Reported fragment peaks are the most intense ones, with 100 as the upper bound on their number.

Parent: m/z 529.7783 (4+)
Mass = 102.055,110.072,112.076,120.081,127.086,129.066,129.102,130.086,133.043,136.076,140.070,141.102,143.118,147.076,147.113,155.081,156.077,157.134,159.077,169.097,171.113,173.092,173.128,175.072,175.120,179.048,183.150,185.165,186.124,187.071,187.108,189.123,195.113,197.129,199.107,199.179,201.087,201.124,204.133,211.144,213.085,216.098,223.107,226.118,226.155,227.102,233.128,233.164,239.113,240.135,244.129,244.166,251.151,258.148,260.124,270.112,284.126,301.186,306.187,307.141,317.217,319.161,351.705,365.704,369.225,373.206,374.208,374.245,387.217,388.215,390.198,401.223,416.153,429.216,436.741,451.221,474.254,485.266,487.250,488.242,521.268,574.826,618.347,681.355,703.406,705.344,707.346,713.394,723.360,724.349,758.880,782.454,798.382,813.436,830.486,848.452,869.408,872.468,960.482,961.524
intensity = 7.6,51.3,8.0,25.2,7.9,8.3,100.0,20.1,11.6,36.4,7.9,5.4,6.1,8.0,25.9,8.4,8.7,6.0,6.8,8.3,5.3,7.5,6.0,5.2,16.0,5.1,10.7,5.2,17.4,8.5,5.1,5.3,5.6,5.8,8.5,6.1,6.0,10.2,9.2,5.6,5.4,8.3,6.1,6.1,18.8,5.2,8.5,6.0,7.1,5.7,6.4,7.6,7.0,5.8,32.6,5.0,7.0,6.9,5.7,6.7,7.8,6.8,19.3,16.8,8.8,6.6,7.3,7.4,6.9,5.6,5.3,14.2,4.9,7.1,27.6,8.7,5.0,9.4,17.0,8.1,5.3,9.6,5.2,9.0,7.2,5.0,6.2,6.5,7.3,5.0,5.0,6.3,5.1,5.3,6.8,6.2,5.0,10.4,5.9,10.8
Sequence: VRLNNNHLPNSGEAIPADGK
Conf.: confident
Elemental formula: C89H146N30O30
Precursor mass error: +0.9 ppm
Matched intensity: 33%
Bonds covered: 10 of 19
Measured neutral mass: 2115.084 Da
Residues the ladder does not order: V1-H7, P9-S11, G12-E13
Ion assignments: E immonium = 102.055 | H immonium = 110.072 | b2-NH3++ = 120.081 | y1-H2O = 129.102 | y1-NH3 = 130.086 | y1 = 147.113 | y2-H2O = 186.124 | y2-NH3 = 187.108 | y2 = 204.133 | y5++ = 244.129 | y3 = 319.161 | y4 = 390.198 | y9++ = 429.216 | y5 = 487.250 | b13++ = 723.360 | b14++ = 758.880 | b7 = 848.452 | b8 = 961.524

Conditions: Sample details: run type: standard. Peptides were fragmented with HCD. No biological sample was used; the peptides were synthesised.